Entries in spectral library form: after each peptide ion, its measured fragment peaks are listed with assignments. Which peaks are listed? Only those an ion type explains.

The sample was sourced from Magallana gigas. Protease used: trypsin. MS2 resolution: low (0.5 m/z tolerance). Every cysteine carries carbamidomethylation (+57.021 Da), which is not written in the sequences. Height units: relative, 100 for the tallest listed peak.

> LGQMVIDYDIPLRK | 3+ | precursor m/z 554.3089
[299.23, 9] <b_3>
[452.88, 15] <y_7^2>
[510.40, 15] <y_8^2>
[512.32, 5] <b_5-NH3>
[513.33, 13] <y_4>
[529.30, 8] <b_5>
[566.91, 46] <y_9^2>
[616.48, 56] <y_10^2>
[682.02, 100] <y_11^2>
[723.50, 10] <y_6-H2O>
[746.03, 50] <y_12^2>
[757.44, 5] <b_7>
[774.58, 77] <y_13^2>
Confidence: near certain, 99%

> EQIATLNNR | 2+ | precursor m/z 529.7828
[240.14, 7] <b_2-H2O>
[258.16, 7] <b_2>
[289.22, 6] <y_2>
[353.21, 31] <b_3-H2O>
[371.23, 7] <b_3>
[401.32, 12] <y_7^2>
[403.27, 35] <y_3>
[424.26, 38] <b_4-H2O>
[499.26, 8] <y_4-NH3>
[516.32, 60] <y_4>
[520.51, 100] <p-H2O^2>
[617.33, 67] <y_5>
[618.27, 11] <y_5+i>
[638.38, 10] <b_6-H2O>
[670.38, 6] <y_6-H2O>
[688.36, 50] <y_6>
[689.33, 8] <y_6+i>
[801.47, 25] <y_7>
Confidence: near certain, 99%

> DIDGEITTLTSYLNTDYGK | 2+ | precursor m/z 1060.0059
[583.35, 13] <y_5>
[697.34, 33] <y_6>
[810.42, 42] <y_7>
[940.54, 23] <b_9-H2O>
[958.54, 30] <b_9>
[973.42, 38] <y_8>
[1128.53, 19] <b_11-H2O>
[1161.54, 100] <y_10>
[1274.55, 37] <y_11>
[1375.76, 30] <y_12>
[1422.64, 15] <b_13>
[1476.76, 39] <y_13>
Confidence: near certain, 99%

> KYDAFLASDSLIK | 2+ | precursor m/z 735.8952
[260.26, 11] <y_2>
[292.24, 11] <b_2>
[389.26, 11] <b_3-H2O>
[407.30, 28] <b_3>
[460.38, 65] <y_4>
[461.34, 19] <y_4+i>
[478.31, 10] <b_4>
[575.33, 18] <y_5>
[597.40, 11] <a_5 or b_11-H2O^2>
[607.37, 10] <b_5-H2O>
[625.26, 35] <b_5>
[626.42, 13] <b_5+i>
[662.43, 58] <y_6>
[663.44, 18] <y_6+i>
[726.76, 79] <p-H2O^2>
[809.47, 35] <b_7>
[810.44, 13] <b_7+i>
[829.50, 30] <y_8-NH3>
[846.53, 100] <y_8>
[847.55, 41] <y_8+i>
[896.45, 10] <b_8>
[993.58, 71] <y_9>
[994.56, 28] <y_9+i>
[1011.46, 60] <b_9>
[1012.49, 28] <b_9+i>
[1064.61, 79] <y_10>
[1065.60, 32] <y_10+i>
[1098.51, 11] <b_10>
[1179.65, 82] <y_11>
[1180.64, 52] <y_11+i>
[1211.62, 40] <b_11>
[1212.63, 23] <b_11+i>
[1324.68, 46] <b_12>
[1342.68, 89] <y_12>
[1343.69, 64] <y_12+i>
Confidence: near certain, 99%

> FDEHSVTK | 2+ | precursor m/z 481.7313
[235.13, 7] <a_2>
[248.16, 5] <y_2>
[263.17, 13] <b_2>
[341.83, 31] <y_6-H2O^2>
[347.27, 3] <y_3>
[350.82, 17] <y_6^2>
[392.17, 5] <b_3>
[408.33, 23] <y_7^2>
[434.29, 15] <y_4>
[435.33, 5] <y_4+i>
[472.56, 100] <p-H2O^2>
[529.07, 5] <b_4>
[571.27, 18] <y_5>
[572.25, 5] <y_5+i>
[616.19, 4] <b_5>
[682.29, 5] <y_6-H2O>
[697.31, 5] <b_6-H2O>
[700.32, 24] <y_6>
[701.30, 8] <y_6+i>
[715.18, 6] <b_6>
[716.33, 3] <b_6+i>
[815.39, 10] <y_7>
[816.29, 13] <b_7>
[817.31, 3] <b_7+i>
Confidence: near certain, 99%

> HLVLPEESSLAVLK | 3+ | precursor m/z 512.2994
[260.26, 11] <y_2>
[280.68, 15] <b_5^2>
[345.47, 42] <b_6^2>
[359.39, 33] <y_7^2 or y_3>
[409.93, 100] <b_7^2>
[424.02, 24] <y_8^2>
[430.43, 38] <y_4>
[431.32, 8] <y_4+i>
[453.36, 35] <b_8^2>
[463.32, 91] <b_4>
[464.34, 29] <b_4+i>
[487.90, 62] <b_9-H2O^2 or y_9^2>
[527.92, 35] <y_10-H2O^2>
[536.93, 40] <y_10^2>
[543.40, 28] <y_5>
[544.45, 36] <b_10-H2O^2>
[589.04, 35] <b_11^2>
[630.42, 32] <y_6>
[631.51, 15] <y_6+i>
[638.56, 63] <b_12^2>
[689.42, 43] <b_6>
[695.09, 38] <b_13^2>
[717.47, 72] <y_7>
[718.55, 19] <y_7+i>
[818.60, 10] <b_7>
[819.41, 4] <b_7+i>
[828.55, 12] <y_8-H2O>
[846.56, 25] <y_8>
[847.57, 6] <y_8+i>
[975.54, 5] <y_9>
Confidence: near certain, 99%